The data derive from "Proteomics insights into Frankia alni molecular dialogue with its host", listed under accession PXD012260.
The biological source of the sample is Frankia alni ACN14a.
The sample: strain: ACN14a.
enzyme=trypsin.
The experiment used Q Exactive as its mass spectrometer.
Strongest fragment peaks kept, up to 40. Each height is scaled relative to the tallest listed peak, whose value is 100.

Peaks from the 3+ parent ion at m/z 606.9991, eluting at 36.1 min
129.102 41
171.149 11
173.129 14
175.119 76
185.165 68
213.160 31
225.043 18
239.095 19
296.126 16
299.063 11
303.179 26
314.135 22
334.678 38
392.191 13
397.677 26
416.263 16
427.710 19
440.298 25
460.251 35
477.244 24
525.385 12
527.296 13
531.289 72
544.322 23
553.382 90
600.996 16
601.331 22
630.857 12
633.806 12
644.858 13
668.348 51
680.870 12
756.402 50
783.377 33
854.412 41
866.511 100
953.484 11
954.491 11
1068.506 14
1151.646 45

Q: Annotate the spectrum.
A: y1+ (175.119) | y4+ (460.251) | y5+ (531.289) | y6+ (668.348) | y6++ (334.678) | y7+ (783.377) | y7++ (392.191) | y8+ (854.412) | y8++ (427.710) | y9+ (953.484) | y9++ (477.244) | y10+ (1068.506) | y12++ (633.806) | b4+ (440.298) | b5+ (553.382) | b8+ (866.511) | b11+ (1151.646) | b12++ (644.858) | a5+ (525.385) | precursor-H2O+++ (600.996) | int LV-CO (185.165) | int LV (213.160) | int PTD-H2O (296.126) | int PTD (314.135) | precursor-H2O+++ 13C (601.331) | y9+ 13C (954.491)

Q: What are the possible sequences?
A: RALVLPTDVADHAAVDR (confidence 0.99)

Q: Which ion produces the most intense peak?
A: m/z 866.511 is assigned as b8+, that is, the first 8 residues (RALVLPTD), charge 1+.